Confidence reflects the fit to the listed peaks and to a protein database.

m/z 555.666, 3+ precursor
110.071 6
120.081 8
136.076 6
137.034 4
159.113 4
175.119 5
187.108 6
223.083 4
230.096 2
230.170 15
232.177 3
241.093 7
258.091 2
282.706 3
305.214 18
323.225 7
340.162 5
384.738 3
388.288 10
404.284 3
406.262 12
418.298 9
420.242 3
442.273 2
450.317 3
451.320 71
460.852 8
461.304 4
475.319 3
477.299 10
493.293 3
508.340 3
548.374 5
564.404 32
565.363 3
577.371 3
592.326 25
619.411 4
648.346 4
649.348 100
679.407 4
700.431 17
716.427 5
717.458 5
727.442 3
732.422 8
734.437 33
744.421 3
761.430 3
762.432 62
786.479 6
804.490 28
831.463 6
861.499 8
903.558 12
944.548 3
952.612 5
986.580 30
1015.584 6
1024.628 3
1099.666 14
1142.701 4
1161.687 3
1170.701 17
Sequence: (tmtpro)-TADGIVSH(ox)LK(tmtpro) - 90%
Mods: a TMTpro tag on the N-terminus, oxidation on H8 and a TMTpro tag on K10 | Elemental formula: C61[13C]14H127N15[15N]4O22 | Theoretical neutral mass: 1663.9754 Da | Matched intensity: 67% | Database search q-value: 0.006 | From protein: Protein disulfide-isomerase A3 (Pdia3, P27773) | Precursor neutral mass: 1663.976 Da | Residues the ladder does not order: none
Ions assigned: b4 = 649.348; y1 = 451.320; b5 = 762.432; a5 = 734.437; y2 = 564.404; y4 = 804.490; b3 = 592.326; whole tag = 305.214; y3-17 = 700.431; y5 = 903.558; b1 = 406.262; b2 = 477.299; b6 = 861.499; internal SH(ox) = 241.093; H immonium = 110.071; internal VS = 187.108; y4-18 = 786.479; internal VSH(ox) = 340.162; y3 = 717.458; internal SH(ox)-18 = 223.083; internal VS-28 = 159.113; y2^2 = 282.706; b5-18 = 744.421

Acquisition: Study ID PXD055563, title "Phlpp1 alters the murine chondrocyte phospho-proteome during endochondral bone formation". The sample originates from Mus musculus. Experimental condition: material: chondrocytes; extract: total protein (unenriched); fraction: 08. Digestion of the proteins employed trypsin. MS instrument: Orbitrap Fusion Lumos.